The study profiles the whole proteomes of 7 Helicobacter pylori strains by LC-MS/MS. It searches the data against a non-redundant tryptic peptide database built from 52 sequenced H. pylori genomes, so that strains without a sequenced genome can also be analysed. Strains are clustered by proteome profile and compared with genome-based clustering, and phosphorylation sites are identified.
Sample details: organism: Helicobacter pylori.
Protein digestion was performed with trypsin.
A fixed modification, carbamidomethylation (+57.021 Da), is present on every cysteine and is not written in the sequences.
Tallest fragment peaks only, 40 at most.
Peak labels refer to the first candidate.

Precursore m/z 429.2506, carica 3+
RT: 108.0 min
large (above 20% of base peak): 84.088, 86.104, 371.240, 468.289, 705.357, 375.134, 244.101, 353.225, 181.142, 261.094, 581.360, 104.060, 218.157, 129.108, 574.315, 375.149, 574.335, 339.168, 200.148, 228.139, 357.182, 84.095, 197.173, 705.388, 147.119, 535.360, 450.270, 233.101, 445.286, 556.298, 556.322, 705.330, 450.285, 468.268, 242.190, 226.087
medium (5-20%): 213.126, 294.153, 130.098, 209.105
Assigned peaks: 445.286 is y4 | 574.315 is y5 | 705.357 is y6 | 242.190 is b2 | 468.289 is b4 | 581.360 is b5 | 556.298 is y5-H2O | 353.225 is b3-H2O | 450.270 is b4-H2O | 375.134 is internal-MEN
Top hit: KIEPIMENLAK
Match confidence: 95%
Formula: C57H100N14O17S
Calculated mass: 1284.7112 Da
Mass error: +14.6 ppm
Measured neutral mass: 1284.730 Da